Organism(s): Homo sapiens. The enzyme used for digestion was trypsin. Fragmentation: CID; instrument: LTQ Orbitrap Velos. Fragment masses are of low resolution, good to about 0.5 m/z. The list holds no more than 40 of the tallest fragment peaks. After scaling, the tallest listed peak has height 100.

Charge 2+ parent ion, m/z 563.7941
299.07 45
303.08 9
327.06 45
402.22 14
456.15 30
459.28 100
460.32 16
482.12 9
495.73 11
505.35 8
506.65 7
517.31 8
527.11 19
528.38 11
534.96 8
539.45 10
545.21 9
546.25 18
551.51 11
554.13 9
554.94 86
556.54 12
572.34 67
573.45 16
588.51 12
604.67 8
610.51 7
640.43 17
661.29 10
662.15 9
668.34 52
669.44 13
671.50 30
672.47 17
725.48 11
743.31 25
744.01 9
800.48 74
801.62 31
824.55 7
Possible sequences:
1. YYEVLGVQR [near certain, 99%]
PTMs: none
Elemental formula: C52H79N13O15
Share of listed intensity explained: 73%
Cleavages seen: 6 of 8
Source protein: DnaJ homolog subfamily B member 6 (DNAJB6, O75190)
Species: Homo sapiens
Precursor neutral mass: 1125.574 Da
Peptide ends: one end was not made by the enzyme
Peak labels:
* 459.28 = y4
* 554.94 = precursor-H2O++
* 800.48 = y7
* 572.34 = y5
* 668.34 = b5
* 299.07 = a2
* 327.06 = b2
* 801.62 = y7 isotope
* 456.15 = b3
* 671.50 = y6
* 672.47 = y6 isotope
* 573.45 = y5 isotope
* 460.32 = y4 isotope
* 402.22 = y3
* 669.44 = b5 isotope
* 725.48 = b6
* 303.08 = y2
* 824.55 = b7